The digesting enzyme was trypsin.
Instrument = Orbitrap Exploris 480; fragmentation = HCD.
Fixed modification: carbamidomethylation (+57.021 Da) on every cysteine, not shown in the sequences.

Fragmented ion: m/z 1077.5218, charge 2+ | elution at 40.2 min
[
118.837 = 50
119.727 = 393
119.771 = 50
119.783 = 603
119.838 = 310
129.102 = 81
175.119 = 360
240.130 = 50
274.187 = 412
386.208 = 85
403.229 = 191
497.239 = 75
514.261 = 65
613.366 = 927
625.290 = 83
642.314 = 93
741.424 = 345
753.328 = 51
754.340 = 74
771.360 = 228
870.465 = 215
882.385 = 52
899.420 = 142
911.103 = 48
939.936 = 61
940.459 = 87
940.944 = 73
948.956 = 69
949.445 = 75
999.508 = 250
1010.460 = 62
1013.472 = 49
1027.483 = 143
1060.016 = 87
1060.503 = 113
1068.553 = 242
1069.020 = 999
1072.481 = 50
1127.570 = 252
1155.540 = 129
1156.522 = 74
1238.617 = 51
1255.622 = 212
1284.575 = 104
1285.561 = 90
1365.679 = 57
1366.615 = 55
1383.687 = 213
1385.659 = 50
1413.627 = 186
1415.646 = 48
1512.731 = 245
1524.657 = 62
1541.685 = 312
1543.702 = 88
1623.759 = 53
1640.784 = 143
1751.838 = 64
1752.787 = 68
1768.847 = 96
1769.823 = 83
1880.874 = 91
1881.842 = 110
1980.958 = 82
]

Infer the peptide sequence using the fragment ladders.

The neutral mass is 2153.029 Da for the 2+ precursor at m/z 1077.5218.

From a start of water plus a proton (19.018), the y ions read from the C-terminal end:
y1 175.119: +156.101 = R
y2 274.187: +99.068 = V
y3 403.229: +129.042 = E
y5 613.366: +210.137 = a gap that may be L/I + P (this step gives no order)
y6 741.424: +128.058 = Q
y7 870.465: +129.041 = E
y8 999.508: +129.043 = E
y9 1127.570: +128.062 = Q
y10 1255.622: +128.052 = Q
y11 1383.687: +128.065 = Q
y12 1512.731: +129.044 = E
y13 1640.784: +128.053 = Q
y14 1768.847: +128.063 = Q
MH+ exceeds the last y ion by 385.19, corresponding to a gap of unknown composition

From a start of one proton (1.007), the b ions read from the N-terminal end:
b? 386.208: +385.201 = a gap of unknown composition
b? 514.261: +128.053 = Q
b? 642.314: +128.053 = Q
b? 771.360: +129.046 = E
b? 899.420: +128.060 = Q
b? 1027.483: +128.063 = Q
b? 1155.540: +128.057 = Q
b? 1284.575: +129.035 = E
b? 1413.627: +129.052 = E
b? 1541.685: +128.058 = Q
b? 1751.838: +210.153 = a gap that may be L/I + P (this step gives no order)
b? 1880.874: +129.036 = E
Beyond the last b ion, up to the whole peptide (MH+, less water): 255.15 = a gap that may be R + V (this step gives no order)

Reading, N- to C-terminus: [385.201 Da]QQEQQQEEQ[210.153 Da]EVR (unresolved stretches are given as masses).

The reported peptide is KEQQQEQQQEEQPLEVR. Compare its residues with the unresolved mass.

The gap of 385.201 is KEQ, calculated 385.196.
The gap of 210.153 is PL, calculated 210.137.
Calculated mass 2153.035 Da; observed 2153.029 Da.

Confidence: confident
Annotated peaks:
* 1069.020 = prec-NH3++
* 613.366 = y5+
* 274.187 = y2+
* 175.119 = y1+
* 741.424 = y6+
* 1541.685 = b12+
* 1127.570 = y9+
* 999.508 = y8+
* 1512.731 = y12+
* 771.360 = b6+
* 870.465 = y7+
* 1383.687 = y11+
* 1255.622 = y10+
* 403.229 = y3+
* 1413.627 = b11+
* 1640.784 = y13+
* 1027.483 = b8+
* 899.420 = b7+
* 1155.540 = b9+
* 1284.575 = b10+
* 1768.847 = y14+
* 642.314 = b5+
* 1880.874 = b15+
* 386.208 = b3+
* 625.290 = b5-NH3+
* 497.239 = b4-NH3+
* 754.340 = b6-NH3+
* 940.944 = b15++
* 948.956 = y15++
* 514.261 = b4+
* 1751.838 = b14+
* 1524.657 = b12-NH3+
* 1010.460 = b8-NH3+
* 939.936 = y15-H2O++
* 1365.679 = y11-H2O+
* 1623.759 = y13-NH3+
* 882.385 = b7-NH3+
* 1238.617 = y10-NH3+
* 240.130 = b2-H2O+
* 1013.472 = y16++